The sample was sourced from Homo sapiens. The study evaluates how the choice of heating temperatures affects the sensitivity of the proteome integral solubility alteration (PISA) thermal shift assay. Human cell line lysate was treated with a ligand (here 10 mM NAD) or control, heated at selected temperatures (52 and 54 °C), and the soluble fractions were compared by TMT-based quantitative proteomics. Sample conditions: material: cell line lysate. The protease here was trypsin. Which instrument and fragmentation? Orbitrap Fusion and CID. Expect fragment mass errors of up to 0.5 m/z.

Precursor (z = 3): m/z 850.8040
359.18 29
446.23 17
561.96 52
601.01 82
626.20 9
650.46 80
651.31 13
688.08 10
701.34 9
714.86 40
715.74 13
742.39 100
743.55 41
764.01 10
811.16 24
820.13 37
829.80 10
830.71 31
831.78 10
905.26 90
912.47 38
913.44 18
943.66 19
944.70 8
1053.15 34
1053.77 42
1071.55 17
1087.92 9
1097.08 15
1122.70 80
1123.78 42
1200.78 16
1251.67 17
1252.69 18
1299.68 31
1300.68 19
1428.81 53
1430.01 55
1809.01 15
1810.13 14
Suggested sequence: [TMT6plex]-SALSLELQEVEPLGLPQASPSR
Certainty: 99%
PTMs: a TMT 6/10/11-plex tag on the N-terminus | Chemical formula: C109[13C]4H189N28[15N]O37 | Calculated monoisotopic mass: 2549.3904 Da | Precursor mass error: -0.1 ppm | Backbone bonds with an ion: 10 of 21 | Organism: Homo sapiens | Specificity: one end was not made by the enzyme
Fragment assignments:
ion	m/z
y7	742.39
b15++	905.26
b9++	601.01
b10++	650.46
y11	1122.70
b11 13C	1430.01
b11	1428.81
y11++	561.96
y11 13C	1123.78
y7 13C	743.55
b11++	714.86
y9	912.47
b13++	820.13
b18++	1053.15
b10	1299.68
y3	359.18
b13-H2O++	811.16
b10 13C	1300.68
b7	943.66
y9 13C	913.44
y12	1251.67
y4	446.23
b8	1071.55
b9	1200.78
b19++	1097.08
b15	1809.01
b15 13C	1810.13
y12++	626.20
b5	701.34
b7 13C	944.70